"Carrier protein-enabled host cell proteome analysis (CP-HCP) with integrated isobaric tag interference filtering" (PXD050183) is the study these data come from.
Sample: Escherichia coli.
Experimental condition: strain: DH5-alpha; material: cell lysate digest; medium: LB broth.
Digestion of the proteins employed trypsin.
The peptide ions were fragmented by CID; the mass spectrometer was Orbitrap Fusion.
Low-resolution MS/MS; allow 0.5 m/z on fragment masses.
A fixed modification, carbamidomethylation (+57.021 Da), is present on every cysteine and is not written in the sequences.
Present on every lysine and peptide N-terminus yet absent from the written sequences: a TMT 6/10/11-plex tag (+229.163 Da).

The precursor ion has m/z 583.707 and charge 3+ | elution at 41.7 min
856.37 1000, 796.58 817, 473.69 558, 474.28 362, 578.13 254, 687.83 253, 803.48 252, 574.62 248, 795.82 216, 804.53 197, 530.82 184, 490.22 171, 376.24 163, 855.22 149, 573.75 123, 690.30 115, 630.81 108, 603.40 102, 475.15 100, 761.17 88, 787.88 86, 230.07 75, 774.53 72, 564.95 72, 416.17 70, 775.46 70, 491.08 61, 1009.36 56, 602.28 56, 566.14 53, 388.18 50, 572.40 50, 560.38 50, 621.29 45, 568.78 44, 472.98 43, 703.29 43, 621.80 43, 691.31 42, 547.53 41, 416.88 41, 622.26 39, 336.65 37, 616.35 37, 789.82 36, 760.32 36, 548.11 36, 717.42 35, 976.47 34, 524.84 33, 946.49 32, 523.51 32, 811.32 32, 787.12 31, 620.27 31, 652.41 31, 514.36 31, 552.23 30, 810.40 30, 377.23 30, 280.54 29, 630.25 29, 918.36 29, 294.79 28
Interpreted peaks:
y(1): 376.24
y(2): 490.22
y(3): 603.40
y(4): 690.30
b(4): 946.49
b(4)(2+): 473.69
b(5)(2+): 530.82
b(6)(2+): 573.75
b(7)(2+): 630.81
b(8)(2+): 687.83
y(5) or a(3): 803.48
y(1) isotope: 377.23
y(2) isotope: 491.08
y(4) isotope: 691.31
Match: KLMDLSINK
Estimated probability: 99%
Not ruled out: none found
Modifications: only the fixed ones
Chemical formula: C70[13C]12H144N15[15N]3O20S
Share of listed intensity explained: 30%
Cleavages seen: 5 of 8
Measured neutral mass: 1748.099 Da
Stretches of unproven order: K1-D4